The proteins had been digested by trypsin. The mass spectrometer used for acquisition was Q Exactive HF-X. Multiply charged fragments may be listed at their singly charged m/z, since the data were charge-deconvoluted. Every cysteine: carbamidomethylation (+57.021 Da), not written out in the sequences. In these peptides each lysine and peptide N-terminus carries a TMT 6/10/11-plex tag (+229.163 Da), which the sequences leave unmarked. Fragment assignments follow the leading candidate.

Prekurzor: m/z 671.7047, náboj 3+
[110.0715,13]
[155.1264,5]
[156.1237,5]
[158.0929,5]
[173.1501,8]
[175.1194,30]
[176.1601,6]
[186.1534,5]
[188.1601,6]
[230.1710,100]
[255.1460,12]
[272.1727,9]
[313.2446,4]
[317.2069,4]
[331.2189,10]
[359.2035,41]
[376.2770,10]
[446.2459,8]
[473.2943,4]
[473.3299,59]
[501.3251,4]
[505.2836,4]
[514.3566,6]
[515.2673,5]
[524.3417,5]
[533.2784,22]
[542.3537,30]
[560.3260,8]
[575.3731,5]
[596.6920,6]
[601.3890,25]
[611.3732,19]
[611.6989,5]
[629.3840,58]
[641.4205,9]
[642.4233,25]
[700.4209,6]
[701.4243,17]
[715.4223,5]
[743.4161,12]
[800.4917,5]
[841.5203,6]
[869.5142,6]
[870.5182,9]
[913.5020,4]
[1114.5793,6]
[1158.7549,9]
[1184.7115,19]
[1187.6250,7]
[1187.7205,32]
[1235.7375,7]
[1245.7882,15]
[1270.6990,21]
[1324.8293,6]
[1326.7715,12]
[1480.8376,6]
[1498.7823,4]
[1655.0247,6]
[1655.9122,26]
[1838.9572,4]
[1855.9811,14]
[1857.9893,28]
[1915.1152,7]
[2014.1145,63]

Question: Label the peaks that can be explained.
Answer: 175.12 is y1 +R; 272.17 is y2 +P; 359.20 is y3 +S; 1270.70 is y9; 1480.84 is y11 +PL; 446.25 is b2 +ES; 533.28 is b3 +S; 743.42 is b5 +PL; 1326.77 is b8 +PKE; 158.09 is y1-NH3; 255.15 is y2-NH3; 515.27 is b3-H2O; 331.22 is a1; 505.28 is a3; 715.42 is a5; 700.42 is KEVN internal; 230.17 is cleaved tag

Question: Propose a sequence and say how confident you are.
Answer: ESSPLPKEVNDSPR
Assignment confidence: 0.98

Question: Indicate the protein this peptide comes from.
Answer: Zinc finger protein 532 (ZNF532, Q9HCE3), residues 296 to 309.

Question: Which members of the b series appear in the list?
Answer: b2, b3, b5 and b8.